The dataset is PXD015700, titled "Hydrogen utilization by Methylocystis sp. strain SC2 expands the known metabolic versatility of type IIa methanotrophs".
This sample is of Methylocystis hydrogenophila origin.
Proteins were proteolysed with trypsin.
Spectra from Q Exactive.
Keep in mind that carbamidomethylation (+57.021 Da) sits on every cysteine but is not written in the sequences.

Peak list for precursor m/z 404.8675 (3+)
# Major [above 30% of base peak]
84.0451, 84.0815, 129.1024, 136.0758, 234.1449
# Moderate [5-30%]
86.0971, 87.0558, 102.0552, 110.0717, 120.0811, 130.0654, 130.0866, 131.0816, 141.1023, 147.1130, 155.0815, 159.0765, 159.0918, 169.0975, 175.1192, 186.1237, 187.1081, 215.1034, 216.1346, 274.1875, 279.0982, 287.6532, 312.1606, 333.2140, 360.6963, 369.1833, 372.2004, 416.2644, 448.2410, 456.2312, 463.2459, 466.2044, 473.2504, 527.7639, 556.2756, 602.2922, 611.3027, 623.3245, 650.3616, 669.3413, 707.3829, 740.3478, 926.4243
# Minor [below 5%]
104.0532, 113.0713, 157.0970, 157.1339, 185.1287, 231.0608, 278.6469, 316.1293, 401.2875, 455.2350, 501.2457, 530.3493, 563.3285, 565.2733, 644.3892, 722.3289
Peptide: TGKWEYDVSK (confidence 99%)
Mods: none
Elemental formula: C55H81N13O18
Precursor mass error: -1.3 ppm
Explained intensity: 70%
Bond coverage: 9 of 9
Neutral mass: 1211.581 Da
Order not shown by the fragments: none
Annotation: 84.0451: E-H2O immonium | 84.0815: K-NH3 immonium | 102.0552: E immonium | 129.1024: y1-H2O | 130.0866: y1-NH3 | 131.0816: a2 | 136.0758: Y immonium | 147.1130: y1 | 159.0765: b2 | 159.0918: W immonium | 169.0975: int VS-H2O | 186.1237: int GK | 187.1081: int VS | 215.1034: int DV | 216.1346: y2-H2O | 234.1449: y2 | 279.0982: int YD | 316.1293: int WE | 333.2140: y3 | 372.2004: int GKW | 448.2410: y4 | 473.2504: b4 | 501.2457: int GKWE | 527.7639: y8++ | 556.2756: y9++ | 602.2922: b5 | 611.3027: y5 | 722.3289: y6-H2O | 740.3478: y6 | 926.4243: y7